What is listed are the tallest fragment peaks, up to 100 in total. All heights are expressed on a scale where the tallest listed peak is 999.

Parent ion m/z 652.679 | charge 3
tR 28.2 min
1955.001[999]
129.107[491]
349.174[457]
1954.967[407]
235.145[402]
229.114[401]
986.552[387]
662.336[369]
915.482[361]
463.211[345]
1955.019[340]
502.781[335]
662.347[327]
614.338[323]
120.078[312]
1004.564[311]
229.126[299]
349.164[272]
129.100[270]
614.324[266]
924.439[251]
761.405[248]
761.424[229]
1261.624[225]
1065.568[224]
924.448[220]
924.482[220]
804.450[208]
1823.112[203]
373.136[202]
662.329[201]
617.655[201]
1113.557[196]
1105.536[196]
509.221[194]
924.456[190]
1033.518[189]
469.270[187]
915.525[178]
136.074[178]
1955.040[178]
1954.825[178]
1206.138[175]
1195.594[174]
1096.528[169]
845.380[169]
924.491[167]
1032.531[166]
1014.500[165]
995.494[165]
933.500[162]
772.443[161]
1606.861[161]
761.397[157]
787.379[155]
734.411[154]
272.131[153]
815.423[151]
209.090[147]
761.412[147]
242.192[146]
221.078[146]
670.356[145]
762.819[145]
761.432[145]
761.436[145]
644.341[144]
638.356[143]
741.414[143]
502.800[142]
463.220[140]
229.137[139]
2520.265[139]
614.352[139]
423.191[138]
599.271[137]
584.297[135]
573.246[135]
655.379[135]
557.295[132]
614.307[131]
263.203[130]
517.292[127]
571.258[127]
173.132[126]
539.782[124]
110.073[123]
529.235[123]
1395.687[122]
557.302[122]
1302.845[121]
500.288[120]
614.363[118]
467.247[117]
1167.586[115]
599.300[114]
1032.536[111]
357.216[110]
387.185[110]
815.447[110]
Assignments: 221.078 is y(2); 349.174 is y(3); 662.336 is y(6); 761.405 is y(7); 924.456 is y(8); 614.338 is y(16)+++; 272.131 is b(2); 614.324 is b(5); 761.397 is b(6); 933.500 is b(8); 467.247 is b(8)++; 1032.536 is b(9); 1195.594 is b(10); 804.450 is b(14)++; 644.341 is y(6)-H2O; 815.423 is b(7)-NH3; 915.482 is b(8)-H2O; 1014.500 is b(9)-H2O; 1004.564 is a(9); 357.216 is IKD internal; 463.220 is YVEA internal; 120.078 is imm. F; 136.074 is imm. Y
Shortlist:
#1 DRVKDFATVYVEAIKDS, 0.99
Monoisotopic mass: 1955.0000 Da | Bonds covered: 10 of 16 | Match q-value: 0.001 | Protein: Apolipoprotein A-I (APOA1, P15497) | Measured neutral mass: 1955.015 Da | Order not shown by the fragments: V3-D5, A7-T8, E12-I14, D16-S17

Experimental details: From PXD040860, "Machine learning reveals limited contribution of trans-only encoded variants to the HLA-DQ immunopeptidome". The material is from Homo sapiens. Conditions of this sample: run type: fraction series; strain: IHW09075; material: HLA-homozygous B lymphoblastoid cells; medium: RPMI with 15% fetal bovine serum and sodium pyruvate; extract: HLA-DQ-bound peptides (SPVL3 antibody affinity eluate); fraction: RP-HPLC fraction 23. No protease step here; the peptides were measured undigested. Data were collected on TripleTOF 5600.